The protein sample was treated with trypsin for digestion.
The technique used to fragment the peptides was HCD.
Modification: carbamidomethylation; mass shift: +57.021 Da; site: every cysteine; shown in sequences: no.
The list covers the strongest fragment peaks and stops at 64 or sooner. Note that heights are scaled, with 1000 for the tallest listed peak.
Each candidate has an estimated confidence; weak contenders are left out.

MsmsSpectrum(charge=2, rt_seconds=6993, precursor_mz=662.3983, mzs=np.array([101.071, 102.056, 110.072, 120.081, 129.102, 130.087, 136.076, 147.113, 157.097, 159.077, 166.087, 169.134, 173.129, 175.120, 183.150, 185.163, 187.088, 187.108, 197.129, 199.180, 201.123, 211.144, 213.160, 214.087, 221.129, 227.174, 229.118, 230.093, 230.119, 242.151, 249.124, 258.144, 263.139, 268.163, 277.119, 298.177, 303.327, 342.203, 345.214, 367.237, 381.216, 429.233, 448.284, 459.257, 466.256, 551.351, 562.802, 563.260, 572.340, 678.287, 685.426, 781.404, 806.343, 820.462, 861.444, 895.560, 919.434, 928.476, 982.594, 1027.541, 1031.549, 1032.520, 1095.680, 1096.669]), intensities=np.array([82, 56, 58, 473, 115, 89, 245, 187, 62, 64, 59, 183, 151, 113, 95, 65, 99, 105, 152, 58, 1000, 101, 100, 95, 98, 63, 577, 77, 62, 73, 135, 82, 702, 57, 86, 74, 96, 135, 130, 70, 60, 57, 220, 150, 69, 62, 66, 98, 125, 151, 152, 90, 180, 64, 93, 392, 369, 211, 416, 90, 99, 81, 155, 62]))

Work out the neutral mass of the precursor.
The value is 1322.782 Da, the product of (m/z − 1.00728) and 2.

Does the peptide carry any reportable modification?
Negative.

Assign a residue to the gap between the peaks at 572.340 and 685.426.
For a gap of 113.086, the match is leucine or isoleucine (L/I), with residue mass 113.084.

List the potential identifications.
DIISPLLLNPTK [99%]

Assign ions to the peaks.
mz,ion
129.102,y1-18
130.087,y1-17
147.113,y1
201.123,a2
229.118,b2
298.177,internal ISP
342.203,b3
345.214,y3
429.233,b4
448.284,y8(2+)
459.257,y4
572.340,y5
685.426,y6
895.560,y8
982.594,y9
1095.680,y10
Another precursor seems to contribute: TFDQYANLILQDCVER (3+, m/z 662.32): y1 175.120, b2 249.124, y4 563.260, y5 678.287, y6 806.343, y7 919.434, y8 1032.520